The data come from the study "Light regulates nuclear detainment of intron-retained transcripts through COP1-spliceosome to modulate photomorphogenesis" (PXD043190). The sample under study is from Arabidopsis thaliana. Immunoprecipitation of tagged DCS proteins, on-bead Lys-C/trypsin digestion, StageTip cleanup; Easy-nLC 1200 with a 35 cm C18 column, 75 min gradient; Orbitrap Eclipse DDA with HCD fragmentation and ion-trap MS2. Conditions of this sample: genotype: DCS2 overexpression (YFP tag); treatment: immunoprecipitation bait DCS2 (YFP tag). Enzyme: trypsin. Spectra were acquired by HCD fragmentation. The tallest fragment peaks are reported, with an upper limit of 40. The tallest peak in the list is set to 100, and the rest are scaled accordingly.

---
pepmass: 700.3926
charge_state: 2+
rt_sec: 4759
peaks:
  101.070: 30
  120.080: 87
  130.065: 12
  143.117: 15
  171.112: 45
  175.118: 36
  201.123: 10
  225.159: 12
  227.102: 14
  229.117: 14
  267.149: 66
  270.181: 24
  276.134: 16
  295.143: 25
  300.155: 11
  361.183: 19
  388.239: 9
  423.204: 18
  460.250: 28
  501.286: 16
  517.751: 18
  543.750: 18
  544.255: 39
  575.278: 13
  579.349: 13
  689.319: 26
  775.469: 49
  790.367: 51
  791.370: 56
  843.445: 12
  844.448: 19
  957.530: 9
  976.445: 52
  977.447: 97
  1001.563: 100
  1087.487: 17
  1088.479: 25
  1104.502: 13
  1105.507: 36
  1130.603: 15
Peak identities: 579.349 is y5, 775.469 is y7, 388.239 is y7++, 1001.563 is y9, 501.286 is y9++, 1130.603 is y10, 171.112 is b2, 270.181 is b3, 143.117 is a2, 300.155 is int. AVE, 120.080 is imm(F)
Interpretation: VAVEPEPVFVSVK (80%) or anything else (20%)
Observed mass: 1398.771 Da